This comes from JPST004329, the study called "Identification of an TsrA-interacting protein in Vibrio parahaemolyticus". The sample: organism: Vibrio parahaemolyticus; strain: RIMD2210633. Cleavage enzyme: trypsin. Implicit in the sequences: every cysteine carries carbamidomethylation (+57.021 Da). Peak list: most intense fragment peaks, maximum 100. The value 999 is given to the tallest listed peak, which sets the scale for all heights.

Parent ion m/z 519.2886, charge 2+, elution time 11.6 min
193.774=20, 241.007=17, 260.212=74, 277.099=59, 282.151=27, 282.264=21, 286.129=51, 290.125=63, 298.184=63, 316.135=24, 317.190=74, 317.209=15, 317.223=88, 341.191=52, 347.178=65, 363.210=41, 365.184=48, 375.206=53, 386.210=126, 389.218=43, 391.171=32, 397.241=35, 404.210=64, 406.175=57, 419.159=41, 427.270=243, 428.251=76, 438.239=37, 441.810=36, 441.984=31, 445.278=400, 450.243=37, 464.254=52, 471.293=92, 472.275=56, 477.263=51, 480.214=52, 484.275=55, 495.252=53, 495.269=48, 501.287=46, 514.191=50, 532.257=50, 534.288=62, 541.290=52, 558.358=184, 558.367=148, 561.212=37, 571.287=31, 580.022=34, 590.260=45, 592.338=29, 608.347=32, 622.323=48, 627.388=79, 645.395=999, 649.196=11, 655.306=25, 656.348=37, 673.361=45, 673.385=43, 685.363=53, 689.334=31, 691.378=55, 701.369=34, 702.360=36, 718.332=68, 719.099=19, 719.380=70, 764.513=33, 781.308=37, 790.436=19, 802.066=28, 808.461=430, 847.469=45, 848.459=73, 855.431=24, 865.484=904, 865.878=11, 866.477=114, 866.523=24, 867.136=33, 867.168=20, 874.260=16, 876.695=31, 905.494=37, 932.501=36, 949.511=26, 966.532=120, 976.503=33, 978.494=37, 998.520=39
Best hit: ATGYSIQGLK (confident, 98%)
Mods: none; Elemental formula: C46H76N12O15; Theoretical neutral mass: 1036.5553 Da; Explained intensity: 52%; Observed mass: 1036.563 Da
Peak assignments: y3 317.223, y4 445.278, y5 558.358, y6 645.395, y7 808.461, y8 865.484, y9 966.532, b5 480.214, y4-H2O 427.270, y4-NH3 428.251, y6-H2O 627.388, y7-H2O 790.436, y8-H2O 847.469, y8-NH3 848.459, y9-NH3 949.511